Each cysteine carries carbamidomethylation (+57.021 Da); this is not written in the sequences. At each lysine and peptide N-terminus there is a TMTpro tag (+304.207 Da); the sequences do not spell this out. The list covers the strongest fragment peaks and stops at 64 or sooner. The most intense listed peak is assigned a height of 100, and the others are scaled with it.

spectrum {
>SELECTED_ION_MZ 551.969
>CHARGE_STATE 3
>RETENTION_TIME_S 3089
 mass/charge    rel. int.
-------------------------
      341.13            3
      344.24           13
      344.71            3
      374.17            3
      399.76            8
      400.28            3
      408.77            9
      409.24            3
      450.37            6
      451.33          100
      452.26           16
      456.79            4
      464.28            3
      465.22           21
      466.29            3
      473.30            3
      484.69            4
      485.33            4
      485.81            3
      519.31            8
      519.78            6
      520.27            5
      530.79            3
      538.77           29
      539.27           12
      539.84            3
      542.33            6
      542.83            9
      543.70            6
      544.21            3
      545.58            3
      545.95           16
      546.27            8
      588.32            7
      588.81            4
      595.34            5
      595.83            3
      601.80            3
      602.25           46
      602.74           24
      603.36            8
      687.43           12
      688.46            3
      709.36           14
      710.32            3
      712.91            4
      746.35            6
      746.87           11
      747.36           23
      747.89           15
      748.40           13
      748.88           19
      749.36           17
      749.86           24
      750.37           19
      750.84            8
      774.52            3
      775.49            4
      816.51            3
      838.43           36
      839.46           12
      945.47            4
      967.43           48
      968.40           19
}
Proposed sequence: CPFEEHVK
Certainty: 98%
Modifications: only the fixed ones
Monoisotopic mass: 1652.8842 Da
Backbone bonds with an ion: 5 of 7
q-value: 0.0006
Neutral mass: 1652.885 Da
Specificity: one end was not made by the enzyme
Order not fixed by the main ion series: P2-F3, H6-V7
Annotated peaks: y1 451.33 | y3 687.43 | y3(2+) 344.24 | y4 816.51 | y4(2+) 408.77 | y5 945.47 | y5(2+) 473.30 | y7(2+) 595.34 | b1 465.22 | b3 709.36 | b4 838.43 | b5 967.43 | b7(2+) 602.25 | y4-H2O(2+) 399.76 | parent-H2O(3+) 545.95 | y1 13C 452.26 | b1 13C 466.29 | y3 13C 688.46 | b3 13C 710.32 | b4 13C 839.46 | b5 13C 968.40

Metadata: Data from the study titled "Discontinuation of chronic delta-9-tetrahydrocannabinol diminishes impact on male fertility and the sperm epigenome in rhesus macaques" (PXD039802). Material from Macaca mulatta was analysed. Sample details: run type: fraction series; material: seminal fluid; mixed conditions: pre-THC, moderate THC, heavy THC and post-discontinuation samples plus pooled reference. The protein sample was treated with trypsin for digestion. Tandem mass spectra were obtained on Orbitrap Fusion. Fragment masses are of low resolution, good to about 0.5 m/z.